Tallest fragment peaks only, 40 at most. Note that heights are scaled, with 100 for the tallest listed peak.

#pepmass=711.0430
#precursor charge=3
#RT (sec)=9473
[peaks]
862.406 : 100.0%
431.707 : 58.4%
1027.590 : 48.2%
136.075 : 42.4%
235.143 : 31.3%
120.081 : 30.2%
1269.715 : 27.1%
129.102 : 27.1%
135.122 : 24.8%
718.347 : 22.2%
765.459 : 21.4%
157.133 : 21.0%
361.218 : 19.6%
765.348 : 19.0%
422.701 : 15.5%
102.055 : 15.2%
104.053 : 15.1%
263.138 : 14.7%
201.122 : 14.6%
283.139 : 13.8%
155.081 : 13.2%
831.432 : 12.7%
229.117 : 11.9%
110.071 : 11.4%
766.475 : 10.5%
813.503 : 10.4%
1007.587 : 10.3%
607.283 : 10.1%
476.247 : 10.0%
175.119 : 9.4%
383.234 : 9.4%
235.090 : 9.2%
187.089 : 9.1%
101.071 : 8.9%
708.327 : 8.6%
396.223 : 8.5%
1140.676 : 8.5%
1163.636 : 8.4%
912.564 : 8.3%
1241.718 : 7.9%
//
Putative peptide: YVPRAILVDLEPGTMDSVR (confident, 99%)
PTMs: none; Precursor error: -3.4 ppm; Matched intensity: 67%; Cleavages seen: 12 of 18; Precursor neutral mass: 2130.107 Da
Ions assigned:
102.055,immonium E
104.053,immonium M
136.075,immonium Y
155.081,internal PG
175.119,y1
201.122,internal DL-28
229.117,internal DL
235.143,a2
263.138,b2
361.218,y3
422.701,y8-18(2+)
431.707,y8(2+)
476.247,y4
607.283,y5
708.327,y6
765.348,y7
813.503,b7
862.406,y8
912.564,b8
1027.590,b9
1140.676,b10
1241.718,a11
1269.715,b11

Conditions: Sampled organism(s): Homo sapiens. The digest was prepared with trypsin. Peptide fragmentation: HCD.